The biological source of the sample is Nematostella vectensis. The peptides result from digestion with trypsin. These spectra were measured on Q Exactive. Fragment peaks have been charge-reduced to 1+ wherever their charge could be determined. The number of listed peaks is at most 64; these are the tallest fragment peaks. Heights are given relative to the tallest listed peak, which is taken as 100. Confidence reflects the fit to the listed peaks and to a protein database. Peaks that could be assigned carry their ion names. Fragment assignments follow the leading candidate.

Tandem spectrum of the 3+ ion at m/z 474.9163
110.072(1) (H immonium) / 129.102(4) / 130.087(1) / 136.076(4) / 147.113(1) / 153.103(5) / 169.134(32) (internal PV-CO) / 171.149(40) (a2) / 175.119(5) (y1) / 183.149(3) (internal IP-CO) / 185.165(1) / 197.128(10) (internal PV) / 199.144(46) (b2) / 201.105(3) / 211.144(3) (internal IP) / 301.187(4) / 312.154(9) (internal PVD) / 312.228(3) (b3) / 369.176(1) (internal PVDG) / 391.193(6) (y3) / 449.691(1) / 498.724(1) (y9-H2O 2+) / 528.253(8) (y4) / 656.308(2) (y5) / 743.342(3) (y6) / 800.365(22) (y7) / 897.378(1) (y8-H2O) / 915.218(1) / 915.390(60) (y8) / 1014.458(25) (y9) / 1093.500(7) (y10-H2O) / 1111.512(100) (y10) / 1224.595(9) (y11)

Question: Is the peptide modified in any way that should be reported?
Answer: No, none.

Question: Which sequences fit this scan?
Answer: VVIPVDGSQHSER (prob. 0.99)

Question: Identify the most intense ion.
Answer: The signal at m/z 1111.512 is annotated y10: the last 10 residues (PVDGSQHSER), charge 1+.

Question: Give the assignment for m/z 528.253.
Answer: The signal at m/z 528.253 is annotated y4: the last 4 residues (HSER), charge 1+.